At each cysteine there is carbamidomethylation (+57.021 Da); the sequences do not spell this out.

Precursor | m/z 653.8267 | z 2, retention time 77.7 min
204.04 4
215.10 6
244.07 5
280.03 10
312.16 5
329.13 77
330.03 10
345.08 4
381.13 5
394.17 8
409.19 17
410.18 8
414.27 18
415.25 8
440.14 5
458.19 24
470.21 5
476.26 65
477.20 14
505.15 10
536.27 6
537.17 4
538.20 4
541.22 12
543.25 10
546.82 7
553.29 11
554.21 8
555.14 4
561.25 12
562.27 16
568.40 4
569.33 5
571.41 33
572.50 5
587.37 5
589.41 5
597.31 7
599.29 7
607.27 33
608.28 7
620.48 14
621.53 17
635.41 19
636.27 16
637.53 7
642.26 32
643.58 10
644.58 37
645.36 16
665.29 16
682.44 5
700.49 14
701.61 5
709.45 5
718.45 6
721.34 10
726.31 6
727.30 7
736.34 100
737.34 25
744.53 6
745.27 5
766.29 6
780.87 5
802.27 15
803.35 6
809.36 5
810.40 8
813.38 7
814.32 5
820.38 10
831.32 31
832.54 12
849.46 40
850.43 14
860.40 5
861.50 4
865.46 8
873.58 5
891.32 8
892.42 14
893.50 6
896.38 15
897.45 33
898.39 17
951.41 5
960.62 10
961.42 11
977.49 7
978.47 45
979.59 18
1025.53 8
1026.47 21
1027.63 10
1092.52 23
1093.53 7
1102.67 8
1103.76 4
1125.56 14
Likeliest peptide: ITDQIEMFPGR (confident, 99%)
Molecular formula: C57H91N15O18S
Calculated monoisotopic mass: 1305.6387 Da
Cleavages seen: 8 of 10
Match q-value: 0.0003
Organism: Thermaerobacillus caldiproteolyticus
Measured neutral mass: 1305.639 Da
Fragment annotation: 329.13 y3, 476.26 y4, 607.27 y5, 736.34 y6, 849.46 y7, 977.49 y8, 1092.52 y9, 546.82 y9²⁺, 597.31 y10²⁺, 458.19 b4, 571.41 b5, 700.49 b6, 831.32 b7, 978.47 b8, 440.14 b4-H2O, 553.29 b5-H2O, 682.44 b6-H2O, 813.38 b7-H2O, 961.42 b8-NH3, 644.58 precursor-H2O²⁺, 477.20 y4 iso1, 572.50 b5 iso1, 608.28 y5 iso1, 701.61 b6 iso1, 737.34 y6 iso1, 850.43 y7 iso1, 979.59 b8 iso1, 1093.53 y9 iso1

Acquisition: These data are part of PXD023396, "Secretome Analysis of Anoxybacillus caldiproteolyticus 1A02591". This one is from Thermaerobacillus caldiproteolyticus. Sample details: strain: 1A02591; material: culture supernatant (secretome); medium: casein medium (0.3% casein, 0.2% yeast extract, artificial seawater, pH 7.5); time: 12 h growth at 55°C; extract: TCA/acetone precipitated proteins, trypsin digest; genome: JAEILW000000000. Cleaved with trypsin. Acquisition details: instrument LTQ Orbitrap Elite, fragmentation CID. Expect fragment mass errors of up to 0.5 m/z.